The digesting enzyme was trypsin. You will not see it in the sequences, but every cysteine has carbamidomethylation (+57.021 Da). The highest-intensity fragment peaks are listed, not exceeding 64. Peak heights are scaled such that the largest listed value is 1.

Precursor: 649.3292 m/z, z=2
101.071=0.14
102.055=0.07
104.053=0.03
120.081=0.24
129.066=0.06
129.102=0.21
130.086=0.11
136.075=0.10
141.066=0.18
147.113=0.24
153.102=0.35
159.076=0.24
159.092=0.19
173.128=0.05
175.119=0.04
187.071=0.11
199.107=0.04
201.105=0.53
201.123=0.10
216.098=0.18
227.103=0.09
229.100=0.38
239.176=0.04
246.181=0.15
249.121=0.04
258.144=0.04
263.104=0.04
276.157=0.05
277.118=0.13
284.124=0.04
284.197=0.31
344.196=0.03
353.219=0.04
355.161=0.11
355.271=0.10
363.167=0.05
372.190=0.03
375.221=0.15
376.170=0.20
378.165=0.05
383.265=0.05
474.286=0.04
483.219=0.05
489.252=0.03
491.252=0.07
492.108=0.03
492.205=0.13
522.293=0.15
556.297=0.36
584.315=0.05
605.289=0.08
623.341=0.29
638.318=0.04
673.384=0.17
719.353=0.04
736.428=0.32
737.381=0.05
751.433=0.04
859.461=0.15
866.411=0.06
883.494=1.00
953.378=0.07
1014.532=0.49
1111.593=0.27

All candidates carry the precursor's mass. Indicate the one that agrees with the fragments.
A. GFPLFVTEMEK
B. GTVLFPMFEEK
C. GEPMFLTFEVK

C.

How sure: near certain, 99%
Ions assigned: 102.06 immonium E, 104.05 immonium M, 120.08 immonium F, 129.10 y1-H2O, 130.09 y1-NH3, 147.11 y1, 159.08 a2, 187.07 b2, 199.11 internal EP-CO, 201.11 internal PM-CO, 227.10 internal EP, 229.10 internal PM, 246.18 y2, 249.12 internal TF, 277.12 internal FE, 284.12 b3, 375.22 y3, 376.17 internal PMF, 378.17 internal TFE, 489.25 internal PMFL, 491.25 internal LTFE, 522.29 y4, 556.30 y9++, 623.34 y5, 736.43 y6, 883.49 y7, 1014.53 y8, 1111.59 y9